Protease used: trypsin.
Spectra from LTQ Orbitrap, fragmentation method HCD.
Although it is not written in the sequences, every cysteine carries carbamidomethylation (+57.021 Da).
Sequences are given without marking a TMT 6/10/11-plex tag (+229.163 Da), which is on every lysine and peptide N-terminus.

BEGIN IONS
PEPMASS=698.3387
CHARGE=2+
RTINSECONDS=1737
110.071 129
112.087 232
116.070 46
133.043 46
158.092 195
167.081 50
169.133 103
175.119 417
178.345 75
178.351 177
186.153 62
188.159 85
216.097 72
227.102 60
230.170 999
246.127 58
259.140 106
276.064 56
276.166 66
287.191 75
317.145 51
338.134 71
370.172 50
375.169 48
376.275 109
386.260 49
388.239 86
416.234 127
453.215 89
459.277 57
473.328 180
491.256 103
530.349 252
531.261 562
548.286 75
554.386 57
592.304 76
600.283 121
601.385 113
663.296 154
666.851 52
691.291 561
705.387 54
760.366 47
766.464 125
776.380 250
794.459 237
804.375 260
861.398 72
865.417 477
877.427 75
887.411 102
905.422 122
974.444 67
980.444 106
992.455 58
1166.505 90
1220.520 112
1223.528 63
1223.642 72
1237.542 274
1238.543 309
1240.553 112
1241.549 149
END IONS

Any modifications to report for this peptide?
Negative.

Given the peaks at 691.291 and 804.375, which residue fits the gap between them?
That is a gap of 113.084, so it matches leucine or isoleucine (L/I) (residue mass 113.084).

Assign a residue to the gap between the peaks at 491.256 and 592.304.
The residue mass of threonine (T) is 101.048, which matches the gap of 101.048.

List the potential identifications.
GEDCLTSQTR (very strong)

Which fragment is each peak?
112.09 -> imm R-NH3, 133.04 -> imm C(cam), 158.09 -> y1-NH3, 175.12 -> y1, 230.17 -> intact tag, 259.14 -> y2-NH3, 276.17 -> y2, 287.19 -> b1, 317.15 -> internal-TSQ, 375.17 -> internal-CLT, 388.24 -> a2, 416.23 -> b2, 491.26 -> y4, 531.26 -> b3, 592.30 -> y5, 663.30 -> a4, 691.29 -> b4, 705.39 -> y6, 776.38 -> a5, 804.38 -> b5, 865.42 -> y7, 877.43 -> a6, 887.41 -> b6-H2O, 905.42 -> b6, 974.44 -> b7-H2O, 980.44 -> y8, 992.46 -> b7

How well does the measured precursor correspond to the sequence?
m/z (calc) = 698.3404; error = -2.5 ppm.

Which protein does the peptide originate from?
DnaJ homolog subfamily C member 10 (Dnajc10, Q9DC23, Mus musculus), residues 267 to 276.

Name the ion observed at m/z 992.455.
That's b7 at m/z 992.455, in other words the first 7 residues (GEDCLTS), charge 1+.

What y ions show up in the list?
y1, y2, y4, y5, y6, y7 and y8.